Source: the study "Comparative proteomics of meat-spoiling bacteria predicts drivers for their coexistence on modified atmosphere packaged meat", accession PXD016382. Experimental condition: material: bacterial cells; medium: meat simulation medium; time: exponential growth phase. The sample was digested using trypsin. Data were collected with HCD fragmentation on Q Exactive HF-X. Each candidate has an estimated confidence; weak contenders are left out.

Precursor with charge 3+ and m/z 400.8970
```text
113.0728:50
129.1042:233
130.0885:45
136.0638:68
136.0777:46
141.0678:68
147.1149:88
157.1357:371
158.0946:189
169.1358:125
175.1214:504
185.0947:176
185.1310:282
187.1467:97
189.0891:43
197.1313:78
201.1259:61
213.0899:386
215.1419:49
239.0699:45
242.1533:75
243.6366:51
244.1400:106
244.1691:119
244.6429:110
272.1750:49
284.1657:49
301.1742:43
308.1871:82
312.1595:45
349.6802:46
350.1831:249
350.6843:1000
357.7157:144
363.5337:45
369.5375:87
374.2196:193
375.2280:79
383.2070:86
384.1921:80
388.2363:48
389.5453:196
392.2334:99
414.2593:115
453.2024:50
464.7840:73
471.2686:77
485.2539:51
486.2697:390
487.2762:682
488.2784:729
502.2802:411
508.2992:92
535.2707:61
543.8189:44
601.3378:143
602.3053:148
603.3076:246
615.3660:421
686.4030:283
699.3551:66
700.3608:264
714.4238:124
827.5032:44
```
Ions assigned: 147.1149 = y1, 244.1691 = y2, 601.3378 = y5, 301.1742 = y5++, 714.4238 = y6, 357.7157 = y6++, 827.5032 = y7, 414.2593 = y7++, 464.7840 = y8++, 508.2992 = y9++, 543.8189 = y10++, 129.1042 = y1-H2O, 130.0885 = y1-NH3, 158.0946 = a2
Peptide call: NASTLLDKNPK
Est. probability: 0.90
Other candidates: none
Mods: none | Theoretical neutral mass: 1199.6510 Da | Precursor mass error: +15.1 ppm | Bonds covered: 8 of 10 | Neutral mass: 1199.669 Da